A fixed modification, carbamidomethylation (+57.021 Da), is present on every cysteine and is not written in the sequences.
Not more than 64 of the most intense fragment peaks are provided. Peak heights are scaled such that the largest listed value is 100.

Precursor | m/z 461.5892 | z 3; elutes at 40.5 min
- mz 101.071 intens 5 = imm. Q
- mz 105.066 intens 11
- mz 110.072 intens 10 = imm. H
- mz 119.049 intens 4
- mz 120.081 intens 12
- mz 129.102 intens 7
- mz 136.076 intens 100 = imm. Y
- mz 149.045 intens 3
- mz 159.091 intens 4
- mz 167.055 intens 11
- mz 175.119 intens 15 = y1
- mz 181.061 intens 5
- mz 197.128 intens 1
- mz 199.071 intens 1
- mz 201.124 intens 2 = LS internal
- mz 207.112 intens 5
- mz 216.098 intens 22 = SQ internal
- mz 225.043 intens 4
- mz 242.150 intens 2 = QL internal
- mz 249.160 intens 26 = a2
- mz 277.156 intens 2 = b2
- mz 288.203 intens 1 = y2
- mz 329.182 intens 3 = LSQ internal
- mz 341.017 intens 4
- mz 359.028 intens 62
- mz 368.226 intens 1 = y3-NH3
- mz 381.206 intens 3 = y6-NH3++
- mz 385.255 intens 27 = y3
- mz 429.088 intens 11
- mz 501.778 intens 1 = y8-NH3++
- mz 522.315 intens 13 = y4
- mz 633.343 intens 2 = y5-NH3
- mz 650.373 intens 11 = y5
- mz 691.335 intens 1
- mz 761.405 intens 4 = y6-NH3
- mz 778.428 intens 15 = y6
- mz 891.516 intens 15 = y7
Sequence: YLSQLQQHPLR, 0.99
PTMs: none
Elemental formula: C62H99N19O17
Precursor error: -0.6 ppm
Intensity explained: 66%
Order not shown by the fragments: Y1-L2, S3-Q4

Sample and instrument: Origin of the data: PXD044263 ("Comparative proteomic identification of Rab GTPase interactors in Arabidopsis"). The sample was taken from Arabidopsis thaliana. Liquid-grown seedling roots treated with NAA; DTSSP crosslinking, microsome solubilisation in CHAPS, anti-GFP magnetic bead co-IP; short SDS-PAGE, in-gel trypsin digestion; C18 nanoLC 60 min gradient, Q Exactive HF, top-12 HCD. Sample details: strain: Col-0; material: roots; treatment: naphthyl acetic acid; dose: 5 µM; time: 3 days after treatment (17 days growth); medium: 0.3x Murashige and Skoog, 1% sucrose, liquid; extract: anti-GFP co-immunoprecipitation of crosslinked microsomes. Digestion enzyme: trypsin.